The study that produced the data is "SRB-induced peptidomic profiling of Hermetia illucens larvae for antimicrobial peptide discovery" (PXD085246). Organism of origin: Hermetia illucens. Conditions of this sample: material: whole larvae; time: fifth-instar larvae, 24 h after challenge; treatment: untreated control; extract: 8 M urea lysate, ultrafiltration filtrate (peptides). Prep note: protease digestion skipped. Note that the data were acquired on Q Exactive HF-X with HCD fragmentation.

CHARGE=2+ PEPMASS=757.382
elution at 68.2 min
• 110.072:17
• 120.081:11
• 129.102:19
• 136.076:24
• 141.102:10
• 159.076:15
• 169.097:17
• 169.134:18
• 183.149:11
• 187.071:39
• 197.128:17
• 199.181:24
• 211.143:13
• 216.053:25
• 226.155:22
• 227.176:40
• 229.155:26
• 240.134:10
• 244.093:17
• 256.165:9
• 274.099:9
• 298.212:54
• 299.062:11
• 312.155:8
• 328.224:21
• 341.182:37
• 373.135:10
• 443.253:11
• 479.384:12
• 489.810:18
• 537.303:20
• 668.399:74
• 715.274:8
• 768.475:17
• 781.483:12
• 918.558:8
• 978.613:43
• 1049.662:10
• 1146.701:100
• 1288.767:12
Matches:
1. DAGESSWIPKDPVL (firm, 99%)
PTMs: none | Formula: C68H104N16O23 | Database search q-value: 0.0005 | Observed mass: 1512.749 Da
Identified fragments: 328.224 (y(3)), 443.253 (y(4)), 668.399 (y(6)), 781.483 (y(7)), 187.071 (b(2)), 244.093 (b(3)), 373.135 (b(4)), 715.274 (b(7)-H2O), 159.076 (a(2)), 312.155 (int. DPV), 341.182 (int. PKD), 537.303 (int. PKDPV)
Probably co-isolated: LLAAPAPIVAARAAPL, 2+, precursor 757.98. Ions: 227.176 (b(2)), 229.155 (y(2)), 298.212 (b(3)), 768.475 (y(8)), 978.613 (y(10)), 1146.701 (y(12)), 1288.767 (y(14))